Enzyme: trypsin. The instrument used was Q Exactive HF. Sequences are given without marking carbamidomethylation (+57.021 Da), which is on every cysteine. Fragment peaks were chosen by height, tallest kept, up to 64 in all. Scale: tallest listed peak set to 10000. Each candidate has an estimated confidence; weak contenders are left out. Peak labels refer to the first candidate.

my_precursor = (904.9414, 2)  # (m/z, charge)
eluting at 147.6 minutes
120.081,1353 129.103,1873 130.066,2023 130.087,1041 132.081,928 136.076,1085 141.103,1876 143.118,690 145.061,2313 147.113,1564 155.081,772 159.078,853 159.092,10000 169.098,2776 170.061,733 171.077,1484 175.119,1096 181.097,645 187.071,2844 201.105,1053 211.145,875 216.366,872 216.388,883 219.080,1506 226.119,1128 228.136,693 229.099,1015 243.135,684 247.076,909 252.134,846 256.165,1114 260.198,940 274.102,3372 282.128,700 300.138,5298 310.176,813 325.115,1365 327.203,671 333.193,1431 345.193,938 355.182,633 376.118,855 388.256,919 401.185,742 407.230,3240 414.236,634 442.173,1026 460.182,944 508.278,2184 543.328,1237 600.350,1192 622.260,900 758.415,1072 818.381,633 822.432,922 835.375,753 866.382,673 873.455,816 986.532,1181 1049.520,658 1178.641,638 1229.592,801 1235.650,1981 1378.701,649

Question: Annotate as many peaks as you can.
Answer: 159.092 imm(W); 300.138 b3; 274.102 int DGT; 129.103 y1-H2O; 147.113 y1; 333.193 y2; 543.328 y4; 600.350 y5; 986.532 y9; 136.076 imm(Y); 758.415 y7; 201.105 a2; 130.087 y1-NH3; 229.099 b2; 873.455 y8; 401.185 int PAMT; 282.128 b3-H2O; 1378.701 y12

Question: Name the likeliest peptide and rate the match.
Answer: MPAMTQYIDGTGPLWK 0.99